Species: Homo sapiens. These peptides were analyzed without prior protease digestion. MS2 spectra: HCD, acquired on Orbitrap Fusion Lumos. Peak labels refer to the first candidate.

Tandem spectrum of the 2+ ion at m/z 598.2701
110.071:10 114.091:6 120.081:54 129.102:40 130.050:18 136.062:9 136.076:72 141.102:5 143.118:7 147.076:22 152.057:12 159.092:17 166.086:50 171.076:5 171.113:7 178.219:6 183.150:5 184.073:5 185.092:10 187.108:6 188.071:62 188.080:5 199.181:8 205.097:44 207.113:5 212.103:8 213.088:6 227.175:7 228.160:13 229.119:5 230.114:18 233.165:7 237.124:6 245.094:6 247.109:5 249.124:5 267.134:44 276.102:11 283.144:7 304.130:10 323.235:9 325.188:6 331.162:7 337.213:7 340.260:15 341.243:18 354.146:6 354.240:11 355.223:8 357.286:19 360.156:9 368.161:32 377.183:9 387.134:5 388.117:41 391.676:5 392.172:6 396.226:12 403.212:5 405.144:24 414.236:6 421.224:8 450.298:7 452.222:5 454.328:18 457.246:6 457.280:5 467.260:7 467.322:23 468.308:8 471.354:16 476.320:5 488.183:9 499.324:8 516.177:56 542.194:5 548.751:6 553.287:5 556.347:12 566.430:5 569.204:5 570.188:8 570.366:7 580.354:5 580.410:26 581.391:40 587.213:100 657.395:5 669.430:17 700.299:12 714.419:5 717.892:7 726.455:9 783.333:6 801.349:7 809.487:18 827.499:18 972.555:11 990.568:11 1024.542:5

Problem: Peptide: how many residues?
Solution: Residues: 10.

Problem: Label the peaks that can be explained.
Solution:
166.086,y1
267.134,y2
388.117,b3
516.177,b4
587.213,b5
700.299,b6
801.349,b7
249.124,y2-H2O
377.183,y3-H2O
569.204,b5-H2O
570.188,b5-NH3
783.333,b7-H2O
213.088,a2
488.183,a4
331.162,TQT internal
387.134,EM[+15.9949]Q-H2O internal
405.144,EM[+15.9949]Q internal
414.236,QALT internal
120.081,immonium F

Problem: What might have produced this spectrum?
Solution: [-17.0265]-QEM[+15.9949]QALTQTF (secure)

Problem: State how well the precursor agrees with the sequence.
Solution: The theoretical value, m/z 598.2686, yields a relative error of +2.5 ppm.